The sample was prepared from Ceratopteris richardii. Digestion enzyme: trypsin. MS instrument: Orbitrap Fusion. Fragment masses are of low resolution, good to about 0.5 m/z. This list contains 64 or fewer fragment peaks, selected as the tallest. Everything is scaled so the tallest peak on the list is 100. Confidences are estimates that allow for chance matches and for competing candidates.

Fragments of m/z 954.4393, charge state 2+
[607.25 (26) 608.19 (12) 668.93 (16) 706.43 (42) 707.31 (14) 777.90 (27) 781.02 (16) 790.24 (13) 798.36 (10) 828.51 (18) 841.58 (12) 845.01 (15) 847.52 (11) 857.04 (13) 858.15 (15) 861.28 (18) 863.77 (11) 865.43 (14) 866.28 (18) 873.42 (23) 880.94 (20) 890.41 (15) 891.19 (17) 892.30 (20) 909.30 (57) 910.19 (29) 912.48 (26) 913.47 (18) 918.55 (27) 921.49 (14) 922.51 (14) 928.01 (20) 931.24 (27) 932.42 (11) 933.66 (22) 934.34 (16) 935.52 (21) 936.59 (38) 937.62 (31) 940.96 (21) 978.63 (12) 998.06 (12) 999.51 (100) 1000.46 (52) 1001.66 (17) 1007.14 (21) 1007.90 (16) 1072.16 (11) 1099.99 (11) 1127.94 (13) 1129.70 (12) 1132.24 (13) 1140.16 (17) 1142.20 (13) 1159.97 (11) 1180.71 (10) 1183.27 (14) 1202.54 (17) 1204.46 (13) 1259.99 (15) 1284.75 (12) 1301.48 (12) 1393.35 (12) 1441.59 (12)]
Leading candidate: SQESDM(ox)SQPPVVSPFEK (0.90)
PTMs: oxidation on M6 | Calculated monoisotopic mass: 1906.8619 Da | Error: +1.1 ppm | Bond coverage: 3 of 16 | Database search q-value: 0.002 | Source protein: NIF system FeS cluster assembly NifU C-terminal domain-containing protein (KP509_05G099600, A0A8T2UW81) | Residues: 279-295 | Species: Ceratopteris richardii
Peak identities:
- 607.25: y5
- 608.19: y5 M+1
- 706.43: y6
- 707.31: y6 M+1
- 891.19: b8-H2O
- 892.30: b8-NH3
- 909.30: b8
- 910.19: b8 M+1
- 999.51: y9
- 1000.46: y9 M+1
- 1202.54: b11
- 1301.48: b12